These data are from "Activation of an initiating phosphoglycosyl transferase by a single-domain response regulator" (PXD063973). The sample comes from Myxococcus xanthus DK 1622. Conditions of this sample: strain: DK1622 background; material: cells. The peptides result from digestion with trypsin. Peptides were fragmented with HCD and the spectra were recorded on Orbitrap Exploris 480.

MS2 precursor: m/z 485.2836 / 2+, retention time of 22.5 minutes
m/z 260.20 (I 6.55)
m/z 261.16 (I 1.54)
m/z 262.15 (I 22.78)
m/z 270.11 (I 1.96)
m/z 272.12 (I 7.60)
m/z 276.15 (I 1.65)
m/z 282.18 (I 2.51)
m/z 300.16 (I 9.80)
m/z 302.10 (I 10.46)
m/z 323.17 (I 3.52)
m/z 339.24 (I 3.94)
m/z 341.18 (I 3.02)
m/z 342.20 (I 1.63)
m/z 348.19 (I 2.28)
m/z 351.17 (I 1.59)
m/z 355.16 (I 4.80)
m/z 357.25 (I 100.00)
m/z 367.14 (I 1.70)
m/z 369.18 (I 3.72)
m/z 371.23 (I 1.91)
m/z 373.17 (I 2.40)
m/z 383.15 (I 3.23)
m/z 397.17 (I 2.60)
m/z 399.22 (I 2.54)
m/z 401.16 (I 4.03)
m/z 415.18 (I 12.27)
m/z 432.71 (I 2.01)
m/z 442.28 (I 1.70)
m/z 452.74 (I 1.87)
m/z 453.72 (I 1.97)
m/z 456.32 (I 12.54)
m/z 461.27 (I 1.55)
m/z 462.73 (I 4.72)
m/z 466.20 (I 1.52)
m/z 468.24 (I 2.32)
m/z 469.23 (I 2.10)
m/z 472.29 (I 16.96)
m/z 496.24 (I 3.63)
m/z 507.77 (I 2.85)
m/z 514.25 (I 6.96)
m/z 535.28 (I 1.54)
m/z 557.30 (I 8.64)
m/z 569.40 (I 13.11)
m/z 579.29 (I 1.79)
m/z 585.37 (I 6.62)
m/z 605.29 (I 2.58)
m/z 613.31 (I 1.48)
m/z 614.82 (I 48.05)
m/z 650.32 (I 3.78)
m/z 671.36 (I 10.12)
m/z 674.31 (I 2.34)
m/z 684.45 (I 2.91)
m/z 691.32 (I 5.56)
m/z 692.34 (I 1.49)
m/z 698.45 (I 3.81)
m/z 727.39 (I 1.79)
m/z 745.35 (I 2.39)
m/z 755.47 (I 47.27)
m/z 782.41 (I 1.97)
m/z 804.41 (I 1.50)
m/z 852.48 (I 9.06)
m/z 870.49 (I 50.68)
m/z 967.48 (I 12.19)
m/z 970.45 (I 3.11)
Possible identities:
1. VDGELVPLK (confidence 99%)
Mods: none; Calculated monoisotopic mass: 968.5542 Da; Backbone bonds with an ion: 7 of 8; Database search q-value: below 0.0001; Neutral mass: 968.553 Da; Residues the ladder does not order: L8-K9
Fragment ions: {"260.20": "y(2)", "272.12": "b(3)", "300.16": "GEL internal", "302.10": "DGE internal", "339.24": "y(3)-18", "342.20": "ELV internal", "357.25": "y(3)", "373.17": "a(4)", "383.15": "b(4)-18", "399.22": "GELV internal", "401.16": "b(4)", "415.18": "DGEL internal", "456.32": "y(4)", "496.24": "b(5)-18", "514.25": "b(5)", "569.40": "y(5)", "698.45": "y(6)", "755.47": "y(7)", "852.48": "y(8)-18", "870.49": "y(8)"}